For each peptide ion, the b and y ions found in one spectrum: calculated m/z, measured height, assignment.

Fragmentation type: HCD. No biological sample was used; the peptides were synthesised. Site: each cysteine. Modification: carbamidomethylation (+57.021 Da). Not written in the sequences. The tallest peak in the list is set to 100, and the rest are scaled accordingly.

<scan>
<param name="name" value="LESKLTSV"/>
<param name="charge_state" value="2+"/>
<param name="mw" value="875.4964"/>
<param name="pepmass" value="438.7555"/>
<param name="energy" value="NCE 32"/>
<mzs>118.086 205.118 243.134 306.166 330.166 419.250 458.261 547.345 571.345 634.377 672.393 759.425 763.420</mzs>
<intensities>30 40 49 7 2 8 38 14 9 100 7 5 42</intensities>
<assignment>"y1" "y2" "b2" "y3" "b3" "y4" "b4" "y5" "b5" "y6" "b6" "b7" "y7"</assignment>
</scan>

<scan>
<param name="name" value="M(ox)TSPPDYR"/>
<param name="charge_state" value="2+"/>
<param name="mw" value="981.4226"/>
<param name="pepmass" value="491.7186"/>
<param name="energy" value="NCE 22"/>
<mzs>175.119 249.090 324.161 336.122 338.182 367.677 453.209 550.262 645.255 647.315 734.347 835.394</mzs>
<intensities>2 90 17 19 44 4 3 14 8 100 54 7</intensities>
<assignment>"y1" "b2" "y5++" "b3" "y2" "y6++" "y3" "y4" "b6" "y5" "y6" "y7"</assignment>
</scan>

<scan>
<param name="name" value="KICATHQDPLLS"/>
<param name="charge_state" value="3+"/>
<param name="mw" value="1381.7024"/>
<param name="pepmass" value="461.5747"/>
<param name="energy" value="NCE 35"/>
<mzs>106.050 110.071 219.134 242.186 356.184 402.217 420.213 477.727 526.253 574.302 582.795 711.361 839.419 954.446 1164.583</mzs>
<intensities>32 5 10 3 3 1 6 100 28 3 11 6 3 11 1</intensities>
<assignment>"y1" "imm H" "y2" "b2" "b6++" "b3" "b7++" "b8++" "b9++" "b5" "b10++" "b6" "b7" "b8" "b10"</assignment>
</scan>